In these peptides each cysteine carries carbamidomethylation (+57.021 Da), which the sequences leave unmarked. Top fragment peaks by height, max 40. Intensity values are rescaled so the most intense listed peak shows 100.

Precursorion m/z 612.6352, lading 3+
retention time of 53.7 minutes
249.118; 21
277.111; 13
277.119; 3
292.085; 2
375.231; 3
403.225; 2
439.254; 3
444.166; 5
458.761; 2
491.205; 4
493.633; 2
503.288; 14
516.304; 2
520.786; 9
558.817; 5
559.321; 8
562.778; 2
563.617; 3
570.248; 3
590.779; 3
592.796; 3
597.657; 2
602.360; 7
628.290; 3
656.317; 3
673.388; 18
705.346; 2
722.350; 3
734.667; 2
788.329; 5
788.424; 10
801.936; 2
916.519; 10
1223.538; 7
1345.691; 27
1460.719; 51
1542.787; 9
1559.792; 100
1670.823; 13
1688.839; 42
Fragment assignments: 1559.792 [y14], 1460.719 [y13], 1688.839 [y15], 1345.691 [y12], 249.118 [a2], 673.388 [y6], 503.288 [y4], 1670.823 [y15-H2O], 788.424 [y7], 916.519 [y8], 1542.787 [y14-NH3], 602.360 [y5], 558.817 [y10^2], 444.166 [int VDND], 491.205 [b4], 375.231 [y3], 722.350 [b13-H2O^2], 277.119 [b2], 563.617 [y15^3], 458.761 [y8^2]
Top hit: FEVDNDSLKDAVQSIR
ID confidence: firm, 99%
Runners-up: none in contention
Formula: C78H126N22O29
Calculated mass: 1834.9061 Da
Precursor error: -12.2 ppm
Bond coverage: 11 of 15
Specificity: one end was not made by the enzyme
Residues whose order the peaks leave open: N5-D6, S7-L8, S14-R16

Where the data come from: The protein sample was treated with trypsin for digestion.